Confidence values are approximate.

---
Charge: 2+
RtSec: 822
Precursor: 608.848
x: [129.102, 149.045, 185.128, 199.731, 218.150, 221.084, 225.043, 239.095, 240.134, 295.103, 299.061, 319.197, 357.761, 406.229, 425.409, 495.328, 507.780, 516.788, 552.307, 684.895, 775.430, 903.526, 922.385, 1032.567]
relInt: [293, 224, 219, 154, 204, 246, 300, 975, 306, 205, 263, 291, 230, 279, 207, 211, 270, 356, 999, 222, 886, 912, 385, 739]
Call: IAEKQQISTAK
ID confidence: 0.99
Mods: none; Elemental formula: C52H93N15O18; Backbone bonds with an ion: 7 of 10; From protein: ABC transporter family protein (SS50377_12811, V6LR69); Position in protein: 132-142; Order not shown by the fragments: Q5-I7, A10-K11
Fragment ions: {"y1-H2O": 129.10, "b2": 185.13, "y2": 218.15, "y3": 319.20, "y4": 406.23, "y9-H2O²⁺": 507.78, "y9²⁺": 516.79, "y10²⁺": 552.31, "y7": 775.43, "y8": 903.53, "y9": 1032.57}

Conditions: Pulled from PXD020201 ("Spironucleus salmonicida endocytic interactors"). The sample is from Spironucleus salmonicida. Recorded for this sample: extract: native anti-HA co-immunoprecipitation eluate. The protease used was trypsin. The instrument used was Orbitrap Fusion Lumos.